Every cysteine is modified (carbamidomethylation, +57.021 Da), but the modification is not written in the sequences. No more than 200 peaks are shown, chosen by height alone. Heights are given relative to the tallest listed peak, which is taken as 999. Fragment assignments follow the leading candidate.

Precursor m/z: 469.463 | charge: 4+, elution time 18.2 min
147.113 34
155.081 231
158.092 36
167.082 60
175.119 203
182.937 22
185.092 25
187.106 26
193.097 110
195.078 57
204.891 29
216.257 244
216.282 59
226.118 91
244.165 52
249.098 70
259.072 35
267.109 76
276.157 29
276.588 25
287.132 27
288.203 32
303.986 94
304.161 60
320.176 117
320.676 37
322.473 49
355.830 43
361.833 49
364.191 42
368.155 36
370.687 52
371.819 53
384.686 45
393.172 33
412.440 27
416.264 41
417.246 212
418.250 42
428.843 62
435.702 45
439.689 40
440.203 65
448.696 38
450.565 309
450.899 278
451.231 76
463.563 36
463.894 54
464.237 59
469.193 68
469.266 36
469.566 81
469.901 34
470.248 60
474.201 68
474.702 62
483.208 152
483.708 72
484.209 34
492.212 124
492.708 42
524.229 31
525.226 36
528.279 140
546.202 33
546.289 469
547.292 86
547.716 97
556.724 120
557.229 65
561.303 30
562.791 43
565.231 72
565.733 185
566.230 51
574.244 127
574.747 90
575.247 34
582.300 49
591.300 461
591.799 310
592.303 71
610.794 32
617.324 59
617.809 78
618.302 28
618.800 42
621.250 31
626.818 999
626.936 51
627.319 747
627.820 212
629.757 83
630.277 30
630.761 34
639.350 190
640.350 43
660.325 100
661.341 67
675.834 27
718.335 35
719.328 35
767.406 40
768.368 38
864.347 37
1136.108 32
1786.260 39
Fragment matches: 175.12 y1 | 304.16 y2 | 417.25 y3 | 546.29 y4 | 617.32 y5 | 267.11 b2 | 448.70 b7++ | 492.21 b8++ | 565.73 b9++ | 629.76 b10++ | 158.09 y1-NH3 | 287.13 y2-NH3 | 528.28 y4-H2O | 364.19 y6-H2O++ | 249.10 b2-H2O | 439.69 b7-H2O++ | 483.21 b8-H2O++ | 556.72 b9-H2O++ | 621.25 b10-NH3++ | 418.25 y3 iso1 | 483.71 b8-H2O++ iso1 | 484.21 b8-H2O++ iso2 | 547.29 y4 iso1 | 557.23 b9-H2O++ iso1 | 566.23 b9++ iso1
Candidates:
#1 EHSEREQSM(+15.99)QAELER [99%]
Calculated monoisotopic mass: 1873.8225 Da
Matched intensity: 25%
Bond coverage: 9 of 14
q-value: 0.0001
Taxon: Bos taurus
Precursor neutral mass: 1873.823 Da

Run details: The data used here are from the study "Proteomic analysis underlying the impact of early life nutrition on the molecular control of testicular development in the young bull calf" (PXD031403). The sample comes from Bos taurus. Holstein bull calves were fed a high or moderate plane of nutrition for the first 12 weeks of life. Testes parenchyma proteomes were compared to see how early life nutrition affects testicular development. Enzyme used for proteolysis: trypsin. Instrument: Q Exactive; fragmentation: HCD.